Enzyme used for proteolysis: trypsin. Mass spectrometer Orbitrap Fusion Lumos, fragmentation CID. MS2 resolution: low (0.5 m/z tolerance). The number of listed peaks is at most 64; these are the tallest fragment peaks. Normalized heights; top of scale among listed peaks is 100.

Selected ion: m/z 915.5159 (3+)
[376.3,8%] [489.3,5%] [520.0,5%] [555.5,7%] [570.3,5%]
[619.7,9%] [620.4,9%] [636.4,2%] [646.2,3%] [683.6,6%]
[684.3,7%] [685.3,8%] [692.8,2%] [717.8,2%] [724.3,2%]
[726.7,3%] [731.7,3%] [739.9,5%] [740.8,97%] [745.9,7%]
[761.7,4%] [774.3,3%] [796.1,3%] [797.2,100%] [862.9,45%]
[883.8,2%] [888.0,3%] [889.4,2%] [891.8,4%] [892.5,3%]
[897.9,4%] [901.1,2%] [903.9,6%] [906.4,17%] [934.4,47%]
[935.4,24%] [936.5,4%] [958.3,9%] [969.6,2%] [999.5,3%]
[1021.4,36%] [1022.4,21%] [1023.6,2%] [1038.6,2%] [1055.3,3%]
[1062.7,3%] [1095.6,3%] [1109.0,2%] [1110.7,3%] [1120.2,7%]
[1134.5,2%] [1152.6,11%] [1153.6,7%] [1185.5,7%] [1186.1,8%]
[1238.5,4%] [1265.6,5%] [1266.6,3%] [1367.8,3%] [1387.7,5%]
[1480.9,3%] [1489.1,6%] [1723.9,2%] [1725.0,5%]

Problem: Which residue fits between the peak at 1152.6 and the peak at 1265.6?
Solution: The peaks are 113.0 apart, matching leucine or isoleucine (L/I) with residue mass 113.1.

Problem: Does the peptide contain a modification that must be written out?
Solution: Yes, record a TMT 6/10/11-plex tag on the N-terminus and a TMT 6/10/11-plex tag on K20.

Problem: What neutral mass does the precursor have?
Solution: 2743.526 Da. Working: subtract the proton mass 1.00728 from the m/z, then multiply by 3.

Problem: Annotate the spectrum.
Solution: 376.3 y1+; 489.3 y2+; 570.3 b3+; 619.7 b9++; 636.4 y3+; 740.8 b11++; 797.2 b12++; 862.9 b13++; 892.5 b6-NH3+; 906.4 b14++; 934.4 y6+; 935.4 y6+ M+1; 1021.4 y7+; 1022.4 y7+ M+1; 1038.6 b7+; 1134.5 y8-H2O+; 1152.6 y8+; 1153.6 y8+ M+1; 1238.5 b9+; 1265.6 y9+; 1266.6 y9+ M+1; 1723.9 b13+

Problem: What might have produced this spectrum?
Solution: [TMT6plex]-LLNPEIEAEQILMSPNSFIK[TMT6plex], probability 99%

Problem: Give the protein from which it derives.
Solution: Nuclear pore membrane glycoprotein 210 (Nup210, Q9QY81), residues 1288 to 1307.

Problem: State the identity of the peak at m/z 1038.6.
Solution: m/z 1038.6 is labelled b7+, which refers to the first 7 residues (LLNPEIE), charge 1+.

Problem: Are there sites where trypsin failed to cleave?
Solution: Zero.